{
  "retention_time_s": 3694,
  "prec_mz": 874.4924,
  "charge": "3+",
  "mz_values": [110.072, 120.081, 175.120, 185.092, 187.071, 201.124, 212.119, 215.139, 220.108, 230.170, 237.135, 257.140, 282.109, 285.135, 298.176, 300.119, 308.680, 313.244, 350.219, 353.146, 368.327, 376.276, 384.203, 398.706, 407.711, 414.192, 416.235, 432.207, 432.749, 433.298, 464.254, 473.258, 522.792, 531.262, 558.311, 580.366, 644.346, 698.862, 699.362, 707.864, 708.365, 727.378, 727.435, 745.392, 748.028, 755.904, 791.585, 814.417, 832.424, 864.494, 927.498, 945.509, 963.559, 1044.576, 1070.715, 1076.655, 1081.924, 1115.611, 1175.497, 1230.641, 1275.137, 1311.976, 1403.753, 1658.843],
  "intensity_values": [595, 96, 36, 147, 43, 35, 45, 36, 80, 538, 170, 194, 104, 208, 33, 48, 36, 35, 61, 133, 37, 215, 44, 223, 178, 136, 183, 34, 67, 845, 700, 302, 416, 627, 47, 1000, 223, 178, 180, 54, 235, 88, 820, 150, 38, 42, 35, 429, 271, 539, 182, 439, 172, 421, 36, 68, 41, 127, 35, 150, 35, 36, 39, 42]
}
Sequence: (+229.16)-ADDITSLVADTTLLVHFFGK(+229.16) [0.99]
Modified residues: a TMT 6/10/11-plex tag on the N-terminus and a TMT 6/10/11-plex tag on K20 | Calculated mass: 2620.4518 Da | Error: +1.4 ppm | Bond coverage: 16 of 19 | Species: Mus musculus | Order taken from the database: A1-D2, T11-L13
Peaks accounted for:
580.366 y3
433.298 y2
727.435 y4
531.262 b3
110.072 imm(H)
864.494 y5
230.170 tag ion
945.509 b7
814.417 b6-H2O
1044.576 b8
832.424 b6
644.346 b4
376.276 y1
285.135 internal-HF
257.140 internal-HF-CO
416.235 b2
927.498 b7-H2O
963.559 y6
237.135 internal-VH
745.392 b5
1230.641 b10
1115.611 b9
120.081 imm(F)
727.378 b5-H2O
1076.655 y7
432.749 y5++
350.219 internal-LVH
384.203 internal-VHF
187.071 internal-AD
215.139 internal-IT
201.124 internal-SL
432.207 internal-HFF

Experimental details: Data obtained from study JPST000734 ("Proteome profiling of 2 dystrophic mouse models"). The sample was prepared from Mus musculus. Sample conditions: strain: C57BL/6 background; material: tibialis anterior muscle; health: mixed: healthy and Duchenne muscular dystrophy models; time: 16 weeks of age; multiplexed genotypes: wild type, mdx, mdx52 (3 mice each); fraction: IEF fraction 34. Cleaved with trypsin. How were the spectra acquired? On Q Exactive, using HCD.